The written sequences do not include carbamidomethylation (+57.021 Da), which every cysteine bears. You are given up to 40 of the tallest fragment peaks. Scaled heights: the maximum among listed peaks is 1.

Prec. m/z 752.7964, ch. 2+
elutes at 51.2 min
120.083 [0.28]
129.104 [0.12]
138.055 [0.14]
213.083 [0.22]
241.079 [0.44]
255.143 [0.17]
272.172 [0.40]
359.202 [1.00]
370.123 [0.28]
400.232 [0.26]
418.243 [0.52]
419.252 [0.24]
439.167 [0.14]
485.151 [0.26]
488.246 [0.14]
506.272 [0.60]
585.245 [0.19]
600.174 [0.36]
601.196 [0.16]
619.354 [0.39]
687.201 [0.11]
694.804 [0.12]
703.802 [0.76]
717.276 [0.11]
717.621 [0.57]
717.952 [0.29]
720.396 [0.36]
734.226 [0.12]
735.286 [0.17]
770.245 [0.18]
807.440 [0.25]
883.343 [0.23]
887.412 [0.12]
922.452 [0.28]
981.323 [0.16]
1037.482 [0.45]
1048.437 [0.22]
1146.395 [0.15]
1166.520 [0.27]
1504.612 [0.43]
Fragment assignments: 272.172 is y2, 359.202 is y3, 506.272 is y4, 619.354 is y5, 720.396 is y6, 807.440 is y7, 922.452 is y8, 1037.482 is y9, 1166.520 is y10, 1146.395 is b9, 255.143 is y2-NH3, 241.079 is b2-H3PO4, 370.123 is b3-H3PO4, 485.151 is b4-H3PO4, 600.174 is b5-H3PO4, 687.201 is b6-H3PO4, 981.323 is b8-H2O, 703.802 is precursor-H3PO4^2+, 120.083 is imm. F
Sequence: (+42.01)-S(+79.97)EEDDSTLFSPR (firm)
Cleavages seen: 9 of 11; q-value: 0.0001

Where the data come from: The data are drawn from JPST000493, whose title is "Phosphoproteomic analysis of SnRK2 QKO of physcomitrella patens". Recorded for this sample: organism: Physcomitrella patens. The peptides come from proteins digested with trypsin. Acquisition was done on TripleTOF 5600.